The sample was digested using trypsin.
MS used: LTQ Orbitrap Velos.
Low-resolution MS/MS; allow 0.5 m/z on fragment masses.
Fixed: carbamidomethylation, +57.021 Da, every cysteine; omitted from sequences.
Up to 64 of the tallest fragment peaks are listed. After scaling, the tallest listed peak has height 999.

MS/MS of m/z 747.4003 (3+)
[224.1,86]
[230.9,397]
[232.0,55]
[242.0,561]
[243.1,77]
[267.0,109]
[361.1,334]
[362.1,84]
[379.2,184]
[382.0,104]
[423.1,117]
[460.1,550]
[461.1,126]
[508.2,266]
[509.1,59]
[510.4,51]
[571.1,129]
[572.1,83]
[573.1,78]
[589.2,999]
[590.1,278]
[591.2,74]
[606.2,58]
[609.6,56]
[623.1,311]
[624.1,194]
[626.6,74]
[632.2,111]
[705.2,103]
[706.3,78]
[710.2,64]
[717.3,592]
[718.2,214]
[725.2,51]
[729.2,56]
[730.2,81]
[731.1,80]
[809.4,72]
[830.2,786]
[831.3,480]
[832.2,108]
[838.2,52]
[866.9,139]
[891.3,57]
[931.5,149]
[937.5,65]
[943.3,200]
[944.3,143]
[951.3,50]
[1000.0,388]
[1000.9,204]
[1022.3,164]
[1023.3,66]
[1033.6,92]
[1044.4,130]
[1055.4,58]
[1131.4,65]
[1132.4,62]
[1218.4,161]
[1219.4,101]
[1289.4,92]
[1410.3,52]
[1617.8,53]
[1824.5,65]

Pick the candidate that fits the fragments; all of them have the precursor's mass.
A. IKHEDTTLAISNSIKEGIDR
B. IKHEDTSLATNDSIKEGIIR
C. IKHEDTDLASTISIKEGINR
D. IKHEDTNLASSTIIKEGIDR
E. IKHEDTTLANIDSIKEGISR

D.

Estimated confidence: almost certain, 99%
Peaks accounted for:
b2-H2O: 224.1
y4²⁺: 230.9
b2: 242.0
b3-H2O: 361.1
b3-H2O iso1: 362.1
b3: 379.2
y4: 460.1
y4 iso1: 461.1
b4: 508.2
b4 iso1: 509.1
y5-H2O: 571.1
y5: 589.2
y5 iso1: 590.1
b5-NH3: 606.2
y11²⁺: 609.6
b5: 623.1
y6: 717.3
y6 iso1: 718.2
y15²⁺: 809.4
y7: 830.2
y7 iso1: 831.3
b7: 838.2
y16²⁺: 866.9
b16²⁺: 891.3
y17²⁺: 931.5
y8: 943.3
y8 iso1: 944.3
b8: 951.3
y18²⁺: 1000.0
b9: 1022.3
b9 iso1: 1023.3
b19²⁺: 1033.6
y9: 1044.4
y10: 1131.4
y11: 1218.4
y11 iso1: 1219.4
y12: 1289.4
b13: 1410.3
y15: 1617.8